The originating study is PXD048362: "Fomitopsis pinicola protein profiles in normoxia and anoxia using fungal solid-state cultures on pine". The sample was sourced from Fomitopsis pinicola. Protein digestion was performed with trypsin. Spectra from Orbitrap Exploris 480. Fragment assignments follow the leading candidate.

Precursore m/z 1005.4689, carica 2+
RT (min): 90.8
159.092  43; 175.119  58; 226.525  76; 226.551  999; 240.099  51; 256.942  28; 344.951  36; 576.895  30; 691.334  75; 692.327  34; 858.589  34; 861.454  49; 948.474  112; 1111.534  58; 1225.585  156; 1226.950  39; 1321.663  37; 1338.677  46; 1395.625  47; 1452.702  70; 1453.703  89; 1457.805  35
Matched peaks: y1 +R at 175.119, y8 at 948.474, y9 +Y at 1111.534, y10 +N at 1225.585, y11 +L at 1338.677, y12 +N at 1452.702, b2-18 at 240.099, immonium W at 159.092, y12 iso1 at 1453.703
Best candidate: EQNWNLNYAGIAQM(+15.99)WR
Estimated confidence: 0.90
PTMs: oxidation on M14
Formula: C89H128N26O26S
Matched intensity: 31%
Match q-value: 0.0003
Order taken from the database: E1-W4, A9-W15